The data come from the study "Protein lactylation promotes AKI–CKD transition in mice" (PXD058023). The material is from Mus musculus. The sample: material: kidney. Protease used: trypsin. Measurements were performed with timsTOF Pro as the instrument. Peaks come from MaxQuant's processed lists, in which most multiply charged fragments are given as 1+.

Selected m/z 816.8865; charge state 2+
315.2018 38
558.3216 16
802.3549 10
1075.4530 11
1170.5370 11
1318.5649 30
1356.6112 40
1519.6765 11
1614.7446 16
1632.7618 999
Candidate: LYWSDHGTDSGVPAK - very likely, 90%
Molecular formula: C73H105N19O24; Calculated mass: 1631.7580 Da; Matched intensity: 99%; Cleavages seen: 6 of 14; Protein match: Low-density lipoprotein receptor-related protein 2 (Lrp2, A2ARV4); Position in protein: 1886-1900
Assigned peaks:
parent	1632.7618
y13	1356.6112
y3	315.2018
b12	1318.5649
y6	558.3216
y14	1519.6765
y12	1170.5370
b9	1075.4530
b6	802.3549